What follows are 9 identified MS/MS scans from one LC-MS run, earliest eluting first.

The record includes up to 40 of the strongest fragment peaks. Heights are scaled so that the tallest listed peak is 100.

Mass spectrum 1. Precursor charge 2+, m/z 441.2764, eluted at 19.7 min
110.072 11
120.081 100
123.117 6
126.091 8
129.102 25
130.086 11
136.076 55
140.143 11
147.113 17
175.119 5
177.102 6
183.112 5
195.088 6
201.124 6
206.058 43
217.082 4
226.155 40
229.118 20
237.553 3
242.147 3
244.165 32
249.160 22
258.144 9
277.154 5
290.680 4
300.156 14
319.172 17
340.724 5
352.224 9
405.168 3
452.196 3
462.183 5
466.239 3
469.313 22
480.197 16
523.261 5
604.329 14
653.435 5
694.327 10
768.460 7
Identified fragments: {"y1-H2O": 129.10, "y1-NH3": 130.09, "y1": 147.11, "a2": 201.12, "y2-H2O": 226.16, "b2": 229.12, "y2": 244.17, "b3": 300.16, "y4": 469.31, "y6": 653.44, "y7": 768.46}
Assignment: LDALPKPK 99%
Intensity explained: 33% | Bond coverage: 6 of 7 | Species: Pyrococcus furiosus | Precursor neutral mass: 880.538 Da

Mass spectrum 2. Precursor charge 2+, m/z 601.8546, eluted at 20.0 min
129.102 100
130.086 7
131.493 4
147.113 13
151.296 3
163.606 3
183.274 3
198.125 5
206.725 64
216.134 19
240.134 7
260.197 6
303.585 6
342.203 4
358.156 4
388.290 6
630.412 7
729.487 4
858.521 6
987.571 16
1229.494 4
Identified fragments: {"y1-H2O": 129.10, "y1-NH3": 130.09, "y1": 147.11, "b2-H2O": 198.13, "b2": 216.13, "y2": 260.20, "internal EVL": 342.20, "y3": 388.29, "y5": 630.41, "y6": 729.49, "y7": 858.52, "y8": 987.57}
Assignment: SKEEVLEKLK 99%
Intensity explained: 66% | Bond coverage: 7 of 9 | Species: Pyrococcus furiosus | Precursor neutral mass: 1201.695 Da

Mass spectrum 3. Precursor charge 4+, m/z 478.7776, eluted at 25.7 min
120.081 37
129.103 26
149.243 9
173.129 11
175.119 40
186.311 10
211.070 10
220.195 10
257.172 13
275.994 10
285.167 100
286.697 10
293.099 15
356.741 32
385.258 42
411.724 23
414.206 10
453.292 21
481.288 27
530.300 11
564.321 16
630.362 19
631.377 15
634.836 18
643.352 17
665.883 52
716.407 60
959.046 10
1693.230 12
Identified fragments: {"imm. F": 120.08, "y1": 175.12, "a3": 257.17, "b3": 285.17, "y3": 385.26, "a5": 453.29, "b5": 481.29, "b6-H2O": 564.32, "y10++": 630.36, "b12-NH3++": 634.84, "b12++": 643.35, "y11++": 665.88, "y12++": 716.41}
Assignment: RGAPVTAFTRIDNKPIR 90%
Intensity explained: 67% | Bond coverage: 7 of 16 | Species: Pyrococcus furiosus | Precursor neutral mass: 1911.081 Da

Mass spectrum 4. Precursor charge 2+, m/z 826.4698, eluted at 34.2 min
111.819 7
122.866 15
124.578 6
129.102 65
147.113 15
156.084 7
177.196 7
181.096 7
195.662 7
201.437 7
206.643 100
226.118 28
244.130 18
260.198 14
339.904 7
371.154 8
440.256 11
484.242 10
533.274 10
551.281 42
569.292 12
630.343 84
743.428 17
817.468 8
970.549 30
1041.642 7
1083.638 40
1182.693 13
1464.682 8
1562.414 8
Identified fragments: {"y1-H2O": 129.10, "y1": 147.11, "internal DK": 244.13, "y2": 260.20, "internal PSGE": 371.15, "internal PSGEL": 484.24, "b5-H2O": 551.28, "b5": 569.29, "y6": 630.34, "y7": 743.43, "p-H2O++": 817.47, "y9": 970.55, "y10": 1083.64, "y11": 1182.69}
Assignment: EPDKVIVQLPSGELK 99%
Intensity explained: 61% | Bond coverage: 7 of 14 | Species: Pyrococcus furiosus | Precursor neutral mass: 1650.925 Da

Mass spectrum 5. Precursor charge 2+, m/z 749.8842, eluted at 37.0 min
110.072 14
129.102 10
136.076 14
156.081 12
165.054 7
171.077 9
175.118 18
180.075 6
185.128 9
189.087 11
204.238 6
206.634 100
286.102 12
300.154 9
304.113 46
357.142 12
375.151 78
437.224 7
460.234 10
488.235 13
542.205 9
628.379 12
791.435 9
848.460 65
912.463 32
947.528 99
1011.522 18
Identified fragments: {"imm. Y": 136.08, "b2-H2O": 171.08, "y1": 175.12, "internal AI": 185.13, "b2": 189.09, "b3-H2O": 286.10, "internal DAI": 300.15, "b3": 304.11, "b4-H2O": 357.14, "b4": 375.15, "b5": 488.24, "y6-CH4SO": 628.38, "y7-CH4SO": 791.44, "y8-CH4SO": 848.46, "y8": 912.46, "y9-CH4SO": 947.53, "y9": 1011.52}
Assignment: STDAIVGYASIVM[+15.9949]R 90%
Intensity explained: 72% | Bond coverage: 6 of 13 | Species: Pyrococcus furiosus | Precursor neutral mass: 1497.754 Da

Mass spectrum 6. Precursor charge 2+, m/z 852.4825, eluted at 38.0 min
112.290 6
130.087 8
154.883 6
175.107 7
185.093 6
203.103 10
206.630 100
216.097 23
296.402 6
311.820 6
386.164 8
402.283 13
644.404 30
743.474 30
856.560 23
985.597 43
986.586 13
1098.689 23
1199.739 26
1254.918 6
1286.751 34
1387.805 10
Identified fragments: {"a2": 175.11, "b2-H2O": 185.09, "b2": 203.10, "internal TN": 216.10, "y3": 402.28, "y5": 644.40, "y6": 743.47, "y7": 856.56, "y8": 985.60, "y9": 1098.69, "y10": 1199.74, "y11": 1286.75, "y12": 1387.81}
Assignment: TTNTSTIEIVLERKV 99%
Intensity explained: 64% | Bond coverage: 10 of 14 | Species: Pyrococcus furiosus | Precursor neutral mass: 1702.950 Da

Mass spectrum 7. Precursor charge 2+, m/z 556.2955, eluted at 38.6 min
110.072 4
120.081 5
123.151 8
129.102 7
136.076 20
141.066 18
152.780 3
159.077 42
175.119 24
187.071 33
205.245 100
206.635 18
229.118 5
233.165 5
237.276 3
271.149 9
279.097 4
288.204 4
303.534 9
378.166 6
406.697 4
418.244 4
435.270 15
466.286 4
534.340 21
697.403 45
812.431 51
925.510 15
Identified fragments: {"imm. F": 120.08, "imm. Y": 136.08, "a2": 159.08, "y1": 175.12, "b2": 187.07, "internal ID": 229.12, "internal DY": 279.10, "y2": 288.20, "internal DYV": 378.17, "y3-NH3": 418.24, "y3": 435.27, "y4": 534.34, "y5": 697.40, "y6": 812.43, "y7": 925.51}
Assignment: GEIDYVFIR 99%
Intensity explained: 61% | Bond coverage: 7 of 8 | Species: Pyrococcus furiosus | Precursor neutral mass: 1110.576 Da

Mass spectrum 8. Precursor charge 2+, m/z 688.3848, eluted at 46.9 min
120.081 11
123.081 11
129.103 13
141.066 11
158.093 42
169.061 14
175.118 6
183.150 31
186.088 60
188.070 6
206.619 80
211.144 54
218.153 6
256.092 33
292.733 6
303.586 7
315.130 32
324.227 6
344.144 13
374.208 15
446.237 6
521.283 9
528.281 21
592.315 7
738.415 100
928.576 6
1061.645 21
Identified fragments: {"imm. F": 120.08, "y1-H2O": 129.10, "a2": 158.09, "b2-NH3": 169.06, "internal PL-CO": 183.15, "b2": 186.09, "internal PL": 211.14, "y2": 218.15, "b3": 315.13, "internal PLI": 324.23, "internal PLY": 374.21, "y4": 528.28, "internal PLYFA": 592.32, "y6": 738.42, "y9": 1061.65}
Assignment: NAEPLIPLYFAK 90%
Intensity explained: 69% | Bond coverage: 5 of 11 | Species: Pyrococcus furiosus | Precursor neutral mass: 1374.755 Da

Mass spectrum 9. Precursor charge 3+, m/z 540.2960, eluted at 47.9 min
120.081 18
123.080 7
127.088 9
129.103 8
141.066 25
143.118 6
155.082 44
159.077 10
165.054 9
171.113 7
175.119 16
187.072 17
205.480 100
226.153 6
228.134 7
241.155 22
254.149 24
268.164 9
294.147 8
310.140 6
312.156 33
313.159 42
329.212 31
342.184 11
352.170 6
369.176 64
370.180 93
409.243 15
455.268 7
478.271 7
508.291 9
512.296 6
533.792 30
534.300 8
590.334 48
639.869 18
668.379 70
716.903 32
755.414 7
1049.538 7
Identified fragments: {"imm. F": 120.08, "a2": 159.08, "y1": 175.12, "b2": 187.07, "internal PGV": 254.15, "y5++": 329.21, "internal DPGV": 369.18, "y12+++": 478.27, "y8++": 533.79, "y9++": 590.33, "y10++": 639.87, "y11++": 668.38, "y12++": 716.90, "y6-NH3": 755.41}
Assignment: ADPGVIFFDVINRR 99%
Intensity explained: 44% | Bond coverage: 7 of 13 | Species: Pyrococcus furiosus | Precursor neutral mass: 1617.866 Da

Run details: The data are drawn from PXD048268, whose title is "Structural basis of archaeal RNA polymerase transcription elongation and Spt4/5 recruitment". The sample was sourced from Pyrococcus furiosus. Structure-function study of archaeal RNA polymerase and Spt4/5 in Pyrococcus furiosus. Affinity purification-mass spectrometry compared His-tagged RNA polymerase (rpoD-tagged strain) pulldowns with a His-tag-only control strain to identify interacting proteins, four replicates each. His-tag pulldown on MagneHis beads from lysed cells, acetone precipitation, SDS-PAGE with 23 gel slices, in-gel trypsin digestion, C18 nanoLC, Q Exactive HF DDA Top30; Mascot-merged results per lane. Sample conditions: material: His-tag affinity eluate from cell lysate; genotype: His-tagged rpoD (RNA polymerase subunit D); treatment: pulldown bait: His-tagged RNA polymerase; time: 12 hours growth; medium: half-strength SME with yeast extract, peptone, pyruvate; setting: 95 °C, anaerobic. The digesting enzyme was trypsin. The instrument in this experiment was Q Exactive HF.